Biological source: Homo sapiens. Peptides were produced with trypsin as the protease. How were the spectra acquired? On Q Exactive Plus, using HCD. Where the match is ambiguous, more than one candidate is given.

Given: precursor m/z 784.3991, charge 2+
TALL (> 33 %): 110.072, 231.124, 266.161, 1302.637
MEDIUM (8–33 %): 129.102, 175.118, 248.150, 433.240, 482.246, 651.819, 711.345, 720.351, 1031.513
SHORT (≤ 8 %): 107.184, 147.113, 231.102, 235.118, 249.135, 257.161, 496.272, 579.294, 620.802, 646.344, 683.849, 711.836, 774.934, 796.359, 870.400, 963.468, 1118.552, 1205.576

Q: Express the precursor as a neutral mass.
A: 1566.784 Da, obtained as 2 × (m/z − 1.00728).

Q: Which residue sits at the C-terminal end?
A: Residue: lysine (K).

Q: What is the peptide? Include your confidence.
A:
  KHPSSPEC(+57.02)LVSAQK (confident, 99%)

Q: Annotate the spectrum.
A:
ion	m/z
immonium H	110.072
y1-H2O	129.102
y1	147.113
int HP	235.118
b2-H2O	248.150
b2-NH3	249.135
y2-H2O	257.161
b2	266.161
y4	433.240
y12++	651.819
b13++	711.345
y13-NH3++	711.836
y13++	720.351
y9	1031.513
y10	1118.552
y11	1205.576
y12	1302.637

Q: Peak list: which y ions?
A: y1, y4, y9, y10, y11, y12 and y13.

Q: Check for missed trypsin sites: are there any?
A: Count: 1. Location: after K1.